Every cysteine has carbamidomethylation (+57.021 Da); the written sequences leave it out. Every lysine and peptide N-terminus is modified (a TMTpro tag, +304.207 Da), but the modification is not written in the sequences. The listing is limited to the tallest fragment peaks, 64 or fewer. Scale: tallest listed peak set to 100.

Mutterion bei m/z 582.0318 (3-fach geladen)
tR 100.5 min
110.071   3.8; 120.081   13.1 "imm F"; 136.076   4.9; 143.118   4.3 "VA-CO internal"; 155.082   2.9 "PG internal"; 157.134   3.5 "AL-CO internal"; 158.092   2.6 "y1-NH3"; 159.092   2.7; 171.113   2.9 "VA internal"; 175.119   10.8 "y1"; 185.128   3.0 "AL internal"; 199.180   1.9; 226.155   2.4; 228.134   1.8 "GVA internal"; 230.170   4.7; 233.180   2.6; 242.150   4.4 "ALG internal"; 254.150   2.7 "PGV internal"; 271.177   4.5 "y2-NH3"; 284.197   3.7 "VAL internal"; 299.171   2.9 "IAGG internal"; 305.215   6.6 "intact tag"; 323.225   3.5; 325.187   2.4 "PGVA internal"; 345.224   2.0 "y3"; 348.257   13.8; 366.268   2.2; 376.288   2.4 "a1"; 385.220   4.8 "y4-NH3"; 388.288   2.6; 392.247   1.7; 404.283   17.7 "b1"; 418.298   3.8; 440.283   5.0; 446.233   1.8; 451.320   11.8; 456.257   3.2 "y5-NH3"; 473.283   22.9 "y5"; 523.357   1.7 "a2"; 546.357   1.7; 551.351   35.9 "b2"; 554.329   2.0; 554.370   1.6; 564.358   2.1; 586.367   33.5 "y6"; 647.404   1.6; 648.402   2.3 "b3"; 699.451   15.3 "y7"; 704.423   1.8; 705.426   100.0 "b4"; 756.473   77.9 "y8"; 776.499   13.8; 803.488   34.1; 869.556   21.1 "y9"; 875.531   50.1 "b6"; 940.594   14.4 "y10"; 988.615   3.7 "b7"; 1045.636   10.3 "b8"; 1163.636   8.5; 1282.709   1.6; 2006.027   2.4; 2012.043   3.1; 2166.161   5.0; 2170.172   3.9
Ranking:
1. VFPGVALGIIAGGIR [99%]
Modifications: only the fixed ones; Calculated mass: 1743.0732 Da; Mass error: +0.2 ppm; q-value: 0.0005; Neutral mass: 1743.074 Da

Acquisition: The sample was taken from Rattus norvegicus. Sample conditions: material: hippocampus; time: aged (70 weeks old at start); tmt mix: ethanol gavage and water gavage rats; fraction: 10. The peptides come from proteins digested with trypsin. Instrument used: Q Exactive HF.